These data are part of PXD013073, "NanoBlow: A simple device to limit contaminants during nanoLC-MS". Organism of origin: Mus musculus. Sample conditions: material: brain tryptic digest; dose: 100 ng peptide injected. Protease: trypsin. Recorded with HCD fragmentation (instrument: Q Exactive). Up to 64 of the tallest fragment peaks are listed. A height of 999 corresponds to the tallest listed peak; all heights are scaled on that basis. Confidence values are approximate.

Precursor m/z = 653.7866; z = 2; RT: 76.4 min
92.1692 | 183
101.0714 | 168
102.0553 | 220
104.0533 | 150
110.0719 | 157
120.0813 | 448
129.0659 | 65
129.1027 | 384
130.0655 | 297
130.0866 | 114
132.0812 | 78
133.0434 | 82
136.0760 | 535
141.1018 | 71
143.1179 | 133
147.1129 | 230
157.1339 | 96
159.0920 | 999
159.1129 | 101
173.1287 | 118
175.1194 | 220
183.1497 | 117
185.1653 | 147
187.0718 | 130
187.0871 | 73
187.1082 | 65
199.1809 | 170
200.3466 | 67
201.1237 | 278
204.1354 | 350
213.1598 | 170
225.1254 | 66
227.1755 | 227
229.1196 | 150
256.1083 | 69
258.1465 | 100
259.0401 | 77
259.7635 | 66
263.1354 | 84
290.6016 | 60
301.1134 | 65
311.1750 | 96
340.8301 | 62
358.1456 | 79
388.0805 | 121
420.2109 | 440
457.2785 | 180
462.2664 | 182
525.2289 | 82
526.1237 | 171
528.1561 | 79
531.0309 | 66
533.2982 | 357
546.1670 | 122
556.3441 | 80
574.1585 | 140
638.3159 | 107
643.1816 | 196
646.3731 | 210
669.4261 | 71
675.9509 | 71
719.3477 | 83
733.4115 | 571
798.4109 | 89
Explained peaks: [(147.11, "y1 +K"), (204.14, "y2 +G"), (420.21, "y4 +SE"), (533.30, "y5 +I"), (646.37, "y6 +I"), (733.41, "y7 +S"), (259.04, "b2 +C[Pyro-carbamidomethyl]D"), (388.08, "b3 +E"), (574.16, "b4 +W"), (129.10, "y1-H2O"), (130.09, "y1-NH3"), (187.11, "y2-NH3"), (258.15, "y5-H2O^2+"), (643.18, "b5-H2O"), (546.17, "a4"), (102.06, "imm. E"), (159.09, "imm. W")]
Assignment: C[Pyro-carbamidomethyl]DEWSIISEGK
Reliability: moderate, 75%
Other possibilities: anything else [very weak, 25%]